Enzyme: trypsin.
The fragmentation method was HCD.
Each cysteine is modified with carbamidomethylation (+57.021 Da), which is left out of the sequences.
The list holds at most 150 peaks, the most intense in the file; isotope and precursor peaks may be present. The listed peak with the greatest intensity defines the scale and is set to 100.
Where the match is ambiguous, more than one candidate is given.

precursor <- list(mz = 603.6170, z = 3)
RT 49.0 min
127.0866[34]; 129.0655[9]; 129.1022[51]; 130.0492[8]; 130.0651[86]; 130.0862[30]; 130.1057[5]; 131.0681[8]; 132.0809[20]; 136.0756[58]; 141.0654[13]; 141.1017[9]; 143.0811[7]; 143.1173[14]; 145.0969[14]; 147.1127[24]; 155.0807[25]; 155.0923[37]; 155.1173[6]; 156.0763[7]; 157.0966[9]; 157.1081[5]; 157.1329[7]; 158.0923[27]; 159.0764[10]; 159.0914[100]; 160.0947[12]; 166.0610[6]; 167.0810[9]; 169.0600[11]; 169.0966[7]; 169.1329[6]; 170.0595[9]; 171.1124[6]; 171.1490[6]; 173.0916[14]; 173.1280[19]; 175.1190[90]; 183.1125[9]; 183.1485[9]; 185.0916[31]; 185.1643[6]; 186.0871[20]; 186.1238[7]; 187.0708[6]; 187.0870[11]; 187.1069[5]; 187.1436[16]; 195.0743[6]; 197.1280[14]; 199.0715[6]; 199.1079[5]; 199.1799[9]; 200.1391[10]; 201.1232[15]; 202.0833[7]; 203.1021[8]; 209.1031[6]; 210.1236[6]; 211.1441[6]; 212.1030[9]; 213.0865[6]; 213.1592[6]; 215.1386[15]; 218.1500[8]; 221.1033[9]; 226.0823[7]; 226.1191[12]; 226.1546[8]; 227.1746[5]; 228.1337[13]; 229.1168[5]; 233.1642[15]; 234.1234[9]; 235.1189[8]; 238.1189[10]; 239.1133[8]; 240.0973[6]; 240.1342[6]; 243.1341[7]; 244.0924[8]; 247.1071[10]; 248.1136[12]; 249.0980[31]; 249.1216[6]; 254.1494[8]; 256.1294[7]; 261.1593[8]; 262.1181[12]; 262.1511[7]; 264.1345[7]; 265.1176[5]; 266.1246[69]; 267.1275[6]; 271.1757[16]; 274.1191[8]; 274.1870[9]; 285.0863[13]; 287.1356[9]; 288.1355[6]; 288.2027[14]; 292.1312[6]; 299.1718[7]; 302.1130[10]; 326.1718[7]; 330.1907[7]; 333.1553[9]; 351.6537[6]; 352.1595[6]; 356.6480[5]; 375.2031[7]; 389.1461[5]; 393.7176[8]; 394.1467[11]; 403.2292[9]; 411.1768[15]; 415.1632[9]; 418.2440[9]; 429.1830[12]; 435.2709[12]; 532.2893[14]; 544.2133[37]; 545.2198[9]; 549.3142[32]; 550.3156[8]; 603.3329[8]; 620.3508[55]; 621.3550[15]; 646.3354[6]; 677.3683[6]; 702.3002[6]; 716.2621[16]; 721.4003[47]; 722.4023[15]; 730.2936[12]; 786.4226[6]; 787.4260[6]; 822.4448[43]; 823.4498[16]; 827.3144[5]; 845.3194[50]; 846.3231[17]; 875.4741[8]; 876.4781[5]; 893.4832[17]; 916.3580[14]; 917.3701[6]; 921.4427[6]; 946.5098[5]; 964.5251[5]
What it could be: {"HQYDWDAATTANFLR": 0.99}
Modifications: none
Chemical formula: C81H113N23O25
Precursor error: +0.8 ppm
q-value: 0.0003
Observed mass: 1807.829 Da
Ions assigned: y1 = 175.12; y2 = 288.20; y3 = 435.27; y4 = 549.31; y5 = 620.35; y6 = 721.40; y7 = 822.44; y8 = 893.48; y9 = 964.53; b2 = 266.12; b3 = 429.18; b4 = 544.21; b5 = 730.29; b6 = 845.32; b7 = 916.36; y1-H2O = 157.11; y1-NH3 = 158.09; y2-NH3 = 271.18; y3-NH3 = 418.24; y4-NH3 = 532.29; y8-H2O = 875.47; y9-H2O = 946.51; b2-H2O = 248.11; b2-NH3 = 249.10; b3-H2O = 411.18; b5-H2O++ = 356.65; b6-H2O = 827.31; a5 = 702.30; AA internal = 143.08; AT-CO internal = 145.10; AT-H2O internal = 155.08; DA-CO internal = 159.08; AT internal = 173.09; TT-H2O internal = 185.09; AN internal = 186.09; DA internal = 187.07; TT internal = 203.10; FL-CO internal = 233.16; NF-CO internal = 234.12; FL internal = 261.16; NF internal = 262.12; QY-CO internal = 264.13; DW-CO internal = 274.12; TAN internal = 287.14; QY internal = 292.13; DW internal = 302.11; ANF internal = 333.16; NFL internal = 375.20; Y immonium = 136.08; W immonium = 159.09; W immonium 13C = 160.09; b2 13C = 267.13; b4 13C = 545.22; y4 13C = 550.32; y5 13C = 621.36; y6 13C = 722.40; y7 13C = 823.45; b6 13C = 846.32; y8-H2O 13C = 876.48